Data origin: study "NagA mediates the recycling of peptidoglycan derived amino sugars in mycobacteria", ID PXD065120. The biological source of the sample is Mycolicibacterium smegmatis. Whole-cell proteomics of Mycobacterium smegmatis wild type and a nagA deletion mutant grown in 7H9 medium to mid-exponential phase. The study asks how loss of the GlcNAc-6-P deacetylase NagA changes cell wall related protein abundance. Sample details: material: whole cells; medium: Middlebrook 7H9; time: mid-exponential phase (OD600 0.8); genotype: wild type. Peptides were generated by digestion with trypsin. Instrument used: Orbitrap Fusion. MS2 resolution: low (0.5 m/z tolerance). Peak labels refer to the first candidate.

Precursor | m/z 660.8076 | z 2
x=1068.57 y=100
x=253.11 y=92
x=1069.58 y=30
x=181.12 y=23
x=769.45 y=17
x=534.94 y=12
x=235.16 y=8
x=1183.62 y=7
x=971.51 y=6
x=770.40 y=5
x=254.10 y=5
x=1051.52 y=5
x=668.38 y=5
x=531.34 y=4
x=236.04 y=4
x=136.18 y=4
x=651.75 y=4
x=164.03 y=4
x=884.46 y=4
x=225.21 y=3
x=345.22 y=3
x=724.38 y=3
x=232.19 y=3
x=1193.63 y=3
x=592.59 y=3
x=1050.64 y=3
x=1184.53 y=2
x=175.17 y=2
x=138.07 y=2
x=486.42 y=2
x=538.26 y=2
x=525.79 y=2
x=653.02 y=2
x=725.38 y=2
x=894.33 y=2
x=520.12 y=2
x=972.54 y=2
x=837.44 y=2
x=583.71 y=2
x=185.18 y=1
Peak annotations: 175.17 = y1 +R, 232.19 = y2 +G, 345.22 = y3 +L, 531.34 = y4 +W, 668.38 = y5 +H, 769.45 = y6 +T, 884.46 = y7 +D, 971.51 = y8 +S, 486.42 = y8(2+), 1068.57 = y9 +P, 534.94 = y9(2+), 1183.62 = y10 +D, 253.11 = b2 +HD, 1050.64 = y9-H2O, 1051.52 = y9-NH3, 525.79 = y9-H2O(2+), 235.16 = b2-H2O, 225.21 = a2, 651.75 = precursor-H2O(2+), 770.40 = y6+i, 972.54 = y8+i, 1069.58 = y9+i, 1184.53 = y10+i
Candidates, best first:
1) HDPSDTHWLGR	very strong, 99%
Mods: none | Intensity explained: 83% | Cleavages seen: 10 of 10 | Source protein: Transketolase (tkt, A0QWY0) | Residues: 66-76 | Organism: Mycolicibacterium smegmatis | Precursor neutral mass: 1319.601 Da